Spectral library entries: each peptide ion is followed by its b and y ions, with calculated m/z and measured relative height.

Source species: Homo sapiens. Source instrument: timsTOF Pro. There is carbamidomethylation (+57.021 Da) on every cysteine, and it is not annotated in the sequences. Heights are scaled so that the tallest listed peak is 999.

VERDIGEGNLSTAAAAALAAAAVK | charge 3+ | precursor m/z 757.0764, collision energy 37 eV
388.2554 : 387 y4
485.7331 : 999 b9^2
542.2751 : 434 b10^2
585.7911 : 829 b11^2
613.3304 : 550 b5
643.4138 : 426 y7
671.8335 : 372 b13^2
714.4509 : 728 y8
785.4880 : 364 y9
799.3945 : 449 b7
813.9077 : 829 b17^2
856.5251 : 364 y10
927.5622 : 232 y11
970.4589 : 441 b9
998.5993 : 527 y12
1484.7340 : 441 b15

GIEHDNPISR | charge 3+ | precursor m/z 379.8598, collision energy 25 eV
262.1510 : 634 y2
375.2350 : 799 y3
419.7119 : 999 y7^2
437.2143 : 547 b4
472.2878 : 669 y4
552.2413 : 521 b5
586.3307 : 417 y5
666.2842 : 78 b6
701.3577 : 539 y6

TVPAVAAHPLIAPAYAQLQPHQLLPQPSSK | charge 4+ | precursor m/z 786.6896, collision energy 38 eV
418.2296 : 999 y4
546.2882 : 732 y5
567.8170 : 740 y10^2
616.3433 : 215 y11^2
643.3409 : 689 y6
736.9146 : 861 y13^2
736.9166 : 973 b15^2
747.4148 : 500 b8
756.4250 : 482 y7
800.9439 : 431 y14^2
836.4625 : 465 y15^2
836.4645 : 431 b17^2
869.5091 : 370 y8
917.9941 : 818 y16^2
997.5677 : 388 y9
1002.0391 : 792 y18^2
1037.5576 : 680 y19^2
1094.0997 : 542 y20^2
1141.6729 : 508 b12
1199.1681 : 500 y22^2
1231.6793 : 172 y11

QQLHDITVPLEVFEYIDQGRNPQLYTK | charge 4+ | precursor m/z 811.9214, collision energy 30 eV
411.2238 : 392 y3
418.7167 : 500 b7^2
468.2509 : 702 b8^2
516.7773 : 683 b9^2
573.3193 : 999 b10^2
602.8253 : 544 y10^2
637.8406 : 411 b11^2
660.3387 : 480 y11^2
687.3748 : 443 b12^2
716.8808 : 576 y12^2
735.3784 : 398 b6
798.4125 : 209 y13^2
825.4303 : 500 b14^2
836.4261 : 436 b7
862.9338 : 436 y14^2
863.4622 : 278 y7
935.4945 : 759 b8
936.4680 : 790 y15^2
986.0021 : 677 y16^2
1019.5632 : 291 y8
1050.5234 : 550 y17^2
1145.6313 : 247 b10
1155.5919 : 557 y19^2
1319.6703 : 240 y11

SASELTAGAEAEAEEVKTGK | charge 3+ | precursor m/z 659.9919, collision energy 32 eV
305.1819 : 451 y3
375.1510 : 435 b4
531.2773 : 677 y10^2
659.8279 : 502 y13^2
660.3199 : 999 b7
661.3879 : 485 y6
802.4123 : 215 y16^2
861.4677 : 243 y8
910.4496 : 542 y18^2
990.5102 : 333 y9
1061.5474 : 237 y10

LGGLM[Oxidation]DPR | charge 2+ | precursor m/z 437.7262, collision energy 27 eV
272.1717 : 562 y2
387.1987 : 576 y3
534.2341 : 706 y4
603.2807 : 307 b6
704.3396 : 390 y6
761.3610 : 999 y7

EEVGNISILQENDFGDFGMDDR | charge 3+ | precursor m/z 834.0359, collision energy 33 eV
593.2348 : 999 y5
642.3093 : 680 b6
729.3414 : 411 b7
740.3032 : 210 y6
855.3301 : 185 y7
912.3516 : 848 y8
955.5095 : 277 b9
1059.4200 : 571 y9
1174.4470 : 630 y10
1288.4899 : 294 y11